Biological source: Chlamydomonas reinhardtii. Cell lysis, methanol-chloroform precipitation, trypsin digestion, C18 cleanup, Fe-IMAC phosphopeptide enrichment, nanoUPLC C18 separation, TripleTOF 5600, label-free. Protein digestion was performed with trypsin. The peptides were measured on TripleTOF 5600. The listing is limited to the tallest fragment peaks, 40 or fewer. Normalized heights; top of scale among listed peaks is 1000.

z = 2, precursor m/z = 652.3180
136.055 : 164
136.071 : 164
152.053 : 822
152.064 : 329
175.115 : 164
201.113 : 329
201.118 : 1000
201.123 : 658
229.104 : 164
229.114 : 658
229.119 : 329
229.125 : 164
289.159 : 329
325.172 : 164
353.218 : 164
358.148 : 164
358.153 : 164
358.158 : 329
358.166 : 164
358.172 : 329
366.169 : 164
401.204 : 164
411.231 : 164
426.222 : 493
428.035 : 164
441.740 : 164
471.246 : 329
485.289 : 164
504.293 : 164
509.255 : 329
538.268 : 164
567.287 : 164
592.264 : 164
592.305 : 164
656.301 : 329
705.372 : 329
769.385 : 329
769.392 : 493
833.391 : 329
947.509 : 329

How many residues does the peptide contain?
The peptide is 10 residues long.

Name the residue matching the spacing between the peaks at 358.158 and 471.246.
Delta = 113.088; match: leucine or isoleucine (L/I) (residue mass 113.084).

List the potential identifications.
DLELLM[+15.9949]M[+15.9949]HNR (98%)

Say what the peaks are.
289.159 = y2; 426.222 = y3; 833.391 = y6; 229.119 = b2; 358.158 = b3; 471.246 = b4; 509.255 = y4-CH4SO; 201.123 = a2

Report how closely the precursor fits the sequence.
Calculated m/z: 652.3103; error: +11.8 ppm.